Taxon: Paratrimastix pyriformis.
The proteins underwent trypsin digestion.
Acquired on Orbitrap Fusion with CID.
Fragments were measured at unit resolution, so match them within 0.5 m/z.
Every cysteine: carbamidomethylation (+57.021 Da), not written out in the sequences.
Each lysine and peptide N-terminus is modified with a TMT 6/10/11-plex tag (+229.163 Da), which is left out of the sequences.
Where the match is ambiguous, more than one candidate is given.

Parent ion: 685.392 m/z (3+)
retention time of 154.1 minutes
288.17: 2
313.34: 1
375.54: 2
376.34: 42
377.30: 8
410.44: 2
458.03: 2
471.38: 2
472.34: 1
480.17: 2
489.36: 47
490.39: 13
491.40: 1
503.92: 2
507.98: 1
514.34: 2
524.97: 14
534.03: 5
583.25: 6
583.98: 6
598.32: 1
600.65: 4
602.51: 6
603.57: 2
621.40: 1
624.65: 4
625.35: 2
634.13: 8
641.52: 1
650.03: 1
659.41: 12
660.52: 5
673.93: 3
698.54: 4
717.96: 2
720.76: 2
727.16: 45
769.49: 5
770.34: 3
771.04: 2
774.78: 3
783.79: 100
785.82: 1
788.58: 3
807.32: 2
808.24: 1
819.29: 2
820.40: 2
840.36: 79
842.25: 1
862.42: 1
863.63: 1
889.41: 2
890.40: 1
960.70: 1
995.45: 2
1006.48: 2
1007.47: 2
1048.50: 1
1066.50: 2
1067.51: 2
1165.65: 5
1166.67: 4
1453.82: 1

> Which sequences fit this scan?
- LDYWSTAVTEGILK 99%

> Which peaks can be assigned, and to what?
376.34 y1 +K
489.36 y2 +L
602.51 y3 +I
659.41 y4 +G
788.58 y5 +E
624.65 y10 2+
621.40 b3 +LDY
1066.50 b7
534.03 b7 2+
1165.65 b8 +V
634.13 b9 2+ +T
698.54 b10 2+ +E
727.16 b11 2+ +G
783.79 b12 2+ +I
840.36 b13 2+ +L
471.38 y2-H2O
524.97 b7-H2O 2+
377.30 y1 iso1
490.39 y2 iso1
603.57 y3 iso1
660.52 y4 iso1
1067.51 b7 iso1
1166.67 b8 iso1

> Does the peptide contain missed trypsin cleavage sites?
No.

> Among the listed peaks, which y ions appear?
y1, y2, y3, y4, y5 and y10.

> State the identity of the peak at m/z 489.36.
The annotation at m/z 489.36 is y2, which stands for the last 2 residues (LK), charge 1+.